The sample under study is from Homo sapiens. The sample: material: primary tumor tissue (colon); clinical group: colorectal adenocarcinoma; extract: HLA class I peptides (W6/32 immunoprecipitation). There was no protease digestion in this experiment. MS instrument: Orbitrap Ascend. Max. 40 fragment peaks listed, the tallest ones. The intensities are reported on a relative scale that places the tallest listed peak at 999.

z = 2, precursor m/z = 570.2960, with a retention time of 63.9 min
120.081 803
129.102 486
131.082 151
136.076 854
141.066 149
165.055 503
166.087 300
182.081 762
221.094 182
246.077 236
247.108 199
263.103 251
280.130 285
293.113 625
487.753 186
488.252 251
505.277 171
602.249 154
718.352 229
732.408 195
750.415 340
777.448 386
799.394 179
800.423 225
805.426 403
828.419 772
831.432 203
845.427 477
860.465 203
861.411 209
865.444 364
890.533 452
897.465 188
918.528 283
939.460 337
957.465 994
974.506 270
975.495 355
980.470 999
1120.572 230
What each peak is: 166.087 -> y1, 280.130 -> y2, 505.277 -> b4, 732.408 -> b6, 860.465 -> b7, 974.506 -> b8, 487.753 -> b8++, 263.103 -> y2-NH3, 488.252 -> b4-NH3, 120.081 -> Imm-F, 136.076 -> Imm-Y
Match: YKNVNIQNF - 0.99
Formula: C52H78N14O15
Theoretical neutral mass: 1138.5771 Da
Precursor mass error: +0.3 ppm
Explained intensity: 25%
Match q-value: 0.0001
Source protein: Alpha-actinin-1 (ACTN1, P12814)
Position in protein: 161-169
Protein's organism: Homo sapiens
Precursor neutral mass: 1138.577 Da
Residues the ladder does not order: Y1-V4, N5-I6